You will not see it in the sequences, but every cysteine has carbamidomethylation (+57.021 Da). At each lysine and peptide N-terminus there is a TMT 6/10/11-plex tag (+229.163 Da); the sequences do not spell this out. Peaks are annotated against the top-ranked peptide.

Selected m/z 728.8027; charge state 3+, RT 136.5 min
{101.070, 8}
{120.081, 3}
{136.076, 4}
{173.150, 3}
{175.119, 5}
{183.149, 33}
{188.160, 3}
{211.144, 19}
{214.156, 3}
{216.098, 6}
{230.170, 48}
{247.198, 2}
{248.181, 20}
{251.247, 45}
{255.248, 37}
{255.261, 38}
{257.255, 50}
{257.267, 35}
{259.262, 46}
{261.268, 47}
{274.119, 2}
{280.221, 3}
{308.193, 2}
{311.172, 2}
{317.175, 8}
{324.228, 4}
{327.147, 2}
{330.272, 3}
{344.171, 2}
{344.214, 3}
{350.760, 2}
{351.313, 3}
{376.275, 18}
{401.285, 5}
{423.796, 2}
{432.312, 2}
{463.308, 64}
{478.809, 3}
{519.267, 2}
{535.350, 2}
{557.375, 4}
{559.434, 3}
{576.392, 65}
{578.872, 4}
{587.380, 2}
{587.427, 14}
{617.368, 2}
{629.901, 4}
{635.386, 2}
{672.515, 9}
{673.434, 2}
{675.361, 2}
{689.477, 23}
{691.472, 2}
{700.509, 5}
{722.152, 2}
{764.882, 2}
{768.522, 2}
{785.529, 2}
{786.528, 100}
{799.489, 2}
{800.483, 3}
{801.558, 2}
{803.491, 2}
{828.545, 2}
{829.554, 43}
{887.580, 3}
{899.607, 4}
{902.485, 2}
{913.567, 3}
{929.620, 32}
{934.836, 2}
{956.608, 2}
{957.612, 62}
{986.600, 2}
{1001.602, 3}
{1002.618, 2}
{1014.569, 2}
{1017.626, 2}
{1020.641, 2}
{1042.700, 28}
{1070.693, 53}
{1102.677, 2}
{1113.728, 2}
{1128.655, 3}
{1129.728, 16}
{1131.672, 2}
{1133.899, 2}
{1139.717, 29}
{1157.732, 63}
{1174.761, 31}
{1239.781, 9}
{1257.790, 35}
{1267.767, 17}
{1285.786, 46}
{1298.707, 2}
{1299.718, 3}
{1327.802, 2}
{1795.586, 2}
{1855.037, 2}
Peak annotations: 376.28 y1 +K, 463.31 y2 +S, 576.39 y3 +I, 689.48 y4 +I, 786.53 y5 +P, 899.61 y6 +I, 799.49 y12^2+, 587.43 b1 +K, 700.51 b2 +L, 350.76 b2^2+, 829.55 b3 +E, 957.61 b4 +Q, 1070.69 b5 +L, 1157.73 b6 +S, 1285.79 b7 +Q, 768.52 y5-H2O, 1139.72 b6-H2O, 1267.77 b7-H2O, 559.43 a1, 672.52 a2, 801.56 a3, 929.62 a4, 1042.70 a5, 1129.73 a6, 1257.79 a7, 183.15 internal IP-CO, 211.14 internal IP, 216.10 internal SQ, 324.23 internal IPI, 101.07 Imm-Q, 230.17 whole tag
Top candidate: KLEQLSQIPIISK
Assignment confidence: very high, 99%
Modifications: only the fixed ones | Calculated mass: 2183.3862 Da | Intensity explained: 63% | Backbone bonds with an ion: 12 of 12 | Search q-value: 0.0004 | Protein match: EF-hand domain-containing protein (MGAL_10B079680, A0A8B6CJY1) | Position in protein: 105-117 | Species: Mytilus galloprovincialis | Residues whose order the peaks leave open: none

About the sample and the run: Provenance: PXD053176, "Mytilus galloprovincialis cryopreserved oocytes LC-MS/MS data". The biological source of the sample is Mytilus galloprovincialis. The sample: material: oocytes; multiplexed conditions: seawater control, DMSO 1.5 M, ethylene glycol 1.5 M, each cryoprotectant with flash freezing or monitored slow freezing; fraction: 8. Peptides were generated by digestion with trypsin. The data come from LTQ Orbitrap Elite.